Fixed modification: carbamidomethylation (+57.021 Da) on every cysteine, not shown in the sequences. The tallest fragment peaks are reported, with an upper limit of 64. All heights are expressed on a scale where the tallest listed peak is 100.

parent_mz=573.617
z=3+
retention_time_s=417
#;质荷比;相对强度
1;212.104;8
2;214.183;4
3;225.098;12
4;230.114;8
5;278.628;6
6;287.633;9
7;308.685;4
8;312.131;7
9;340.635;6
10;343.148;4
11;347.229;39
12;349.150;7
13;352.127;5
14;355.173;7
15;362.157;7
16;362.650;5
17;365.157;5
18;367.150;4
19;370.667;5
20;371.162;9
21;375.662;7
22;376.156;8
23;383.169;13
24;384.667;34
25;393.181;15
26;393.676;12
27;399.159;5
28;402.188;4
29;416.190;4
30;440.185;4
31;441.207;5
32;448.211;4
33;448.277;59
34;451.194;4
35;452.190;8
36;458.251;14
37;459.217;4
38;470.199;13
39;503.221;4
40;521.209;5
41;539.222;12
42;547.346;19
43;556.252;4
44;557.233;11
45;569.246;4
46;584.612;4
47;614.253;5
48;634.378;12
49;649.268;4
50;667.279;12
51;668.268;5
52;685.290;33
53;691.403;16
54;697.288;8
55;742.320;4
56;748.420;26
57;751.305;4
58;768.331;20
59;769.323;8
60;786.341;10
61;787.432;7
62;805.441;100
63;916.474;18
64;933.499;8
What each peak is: y2 +K[Lactyl]K 347.229, y3 +T 448.277, y4 +V 547.346, y5 +S 634.378, y6 +G 691.403, y7 +G 748.420, y8 +G 805.441, y9 +Q 933.499, b4 383.169, b5 +S 470.199, b6 +S 557.233, b7 +Q 685.290, b7++ 343.148, b8 +T 786.341, b8++ 393.676, y5-H2O++ 308.685, y8-H2O 787.432, y9-NH3 916.474, y9-H2O++ 458.251, b4-H2O 365.157, b5-H2O 452.190, b6-H2O 539.222, b7-H2O 667.279, b7-NH3 668.268, b8-H2O 768.331, b8-H2O++ 384.667, a4 355.173, internal QT-H2O 212.104, internal SH 225.098, internal QT 230.114, internal SSH 312.131
Shortlist: {"ASSHSSQTQGGGSVTK[Lactyl]K": "75%", "another sequence or form": "25%"}

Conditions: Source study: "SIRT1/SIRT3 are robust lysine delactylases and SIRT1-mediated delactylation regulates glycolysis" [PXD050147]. Sampled organism(s): Homo sapiens. The sample: strain: HepG2; material: cells; health: hepatoblastoma; genotype: SIRT1 knockout; extract: lysine lactylation peptide enrichment (pan anti-Kla). Proteolytic enzyme: trypsin. Peptides were fragmented with HCD and the spectra were recorded on Q Exactive HF.